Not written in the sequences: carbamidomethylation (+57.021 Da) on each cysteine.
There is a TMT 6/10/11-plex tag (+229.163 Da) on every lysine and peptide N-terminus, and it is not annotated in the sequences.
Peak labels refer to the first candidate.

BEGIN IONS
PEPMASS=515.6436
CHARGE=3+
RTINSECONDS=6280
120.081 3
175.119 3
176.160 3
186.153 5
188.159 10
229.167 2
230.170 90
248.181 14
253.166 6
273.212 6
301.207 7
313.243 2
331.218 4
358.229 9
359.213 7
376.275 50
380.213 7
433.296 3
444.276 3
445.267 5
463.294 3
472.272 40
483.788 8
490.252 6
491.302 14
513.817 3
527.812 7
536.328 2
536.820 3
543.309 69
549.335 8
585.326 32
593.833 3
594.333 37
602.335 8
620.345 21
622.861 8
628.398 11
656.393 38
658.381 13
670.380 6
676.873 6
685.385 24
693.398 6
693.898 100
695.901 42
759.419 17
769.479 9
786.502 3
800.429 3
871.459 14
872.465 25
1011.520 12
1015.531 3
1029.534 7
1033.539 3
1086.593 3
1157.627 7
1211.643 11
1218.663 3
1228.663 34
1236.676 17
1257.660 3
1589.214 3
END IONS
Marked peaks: 376.275 is y1 +K | 491.302 is y2 +D | 620.345 is y3 +E | 445.267 is y5++ +LR | 622.861 is y9++ | 301.207 is b1 +A | 358.229 is b2 +G | 472.272 is b3 +N | 543.309 is b4 +A | 656.393 is b5 +I | 769.479 is b6 +L | 463.294 is b7++ +R | 527.812 is b8++ +E | 585.326 is b9++ +D | 602.335 is y3-H2O | 759.419 is y4-NH3 | 380.213 is y4-NH3++ | 273.212 is a1 | 444.276 is a3 | 628.398 is a5 | 230.170 is cleaved tag
Sequence: AGNAILREDK
ID confidence: 99%
Mods: only the fixed ones
Formula: C61[13C]8H119N17[15N]2O20
Calculated monoisotopic mass: 1543.9088 Da
Share of listed intensity explained: 49%
Bonds covered: 9 of 9
Protein: Neutrophil gelatinase-associated lipocalin (LCN2, P80188)
Protein positions: 57-66
Taxon: Homo sapiens
Precursor neutral mass: 1543.909 Da
Specificity: one end was not made by the enzyme
Order taken from the database: none

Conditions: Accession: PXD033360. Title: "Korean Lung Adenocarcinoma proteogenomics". Sample from Homo sapiens. Sample conditions: material: lung tissue; clinical group: never-smoker lung adenocarcinoma without EGFR or ALK alteration; extract: tryptic peptides, high-pH reversed-phase fraction, global proteome; fraction: 18. Proteins were digested with trypsin. The instrument was Q Exactive, and the fragmentation method was HCD.